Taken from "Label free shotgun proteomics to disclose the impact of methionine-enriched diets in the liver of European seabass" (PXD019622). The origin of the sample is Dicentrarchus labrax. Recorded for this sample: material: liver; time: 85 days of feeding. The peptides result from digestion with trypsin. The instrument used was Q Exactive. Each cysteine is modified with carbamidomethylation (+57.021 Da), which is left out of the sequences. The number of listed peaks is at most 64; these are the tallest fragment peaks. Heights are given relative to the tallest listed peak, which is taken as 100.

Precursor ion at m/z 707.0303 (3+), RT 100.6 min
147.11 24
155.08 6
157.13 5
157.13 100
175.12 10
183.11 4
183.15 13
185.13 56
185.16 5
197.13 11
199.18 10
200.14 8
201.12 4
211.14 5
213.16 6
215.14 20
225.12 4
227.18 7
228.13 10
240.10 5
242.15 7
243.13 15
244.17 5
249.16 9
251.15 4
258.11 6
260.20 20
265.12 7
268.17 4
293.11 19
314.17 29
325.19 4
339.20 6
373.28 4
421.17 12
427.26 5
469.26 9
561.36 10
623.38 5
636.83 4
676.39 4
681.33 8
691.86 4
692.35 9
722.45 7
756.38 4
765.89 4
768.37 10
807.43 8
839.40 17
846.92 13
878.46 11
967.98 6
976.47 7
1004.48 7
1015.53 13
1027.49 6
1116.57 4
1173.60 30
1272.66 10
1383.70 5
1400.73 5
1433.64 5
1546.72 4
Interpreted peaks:
147.11,y1
260.20,y2
373.28,y3
561.36,y5
676.39,y6
807.43,y7
878.46,y8
1015.53,y9
1116.57,y10
1173.60,y11
1272.66,y12
636.83,y12^2
1400.73,y13
846.92,y15^2
967.98,y17^2
185.13,b2
314.17,b3
427.26,b4
1383.70,y13-NH3
691.86,y13-H2O^2
692.35,y13-NH3^2
756.38,y14-H2O^2
157.13,a2
197.13,TL-H2O internal
199.18,LL-CO internal
200.14,QV-CO internal
215.14,TL internal
225.12,IE-H2O internal
227.18,LL internal
228.13,QV internal
240.10,EQ-H2O internal
243.13,IE internal
258.11,EQ internal
265.12,YE-CO internal
293.11,YE internal
421.17,YEQ internal
Call: AIEIYEQVGTHAMDSTLLK (confidence 99%)
Molecular formula: C93H151N23O31S; Error: +1.1 ppm; Share of listed intensity explained: 73%; Bond coverage: 15 of 18; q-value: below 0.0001; Neutral mass: 2118.069 Da; Order not fixed by the main ion series: A1-I2, Y5-E6, S15-T16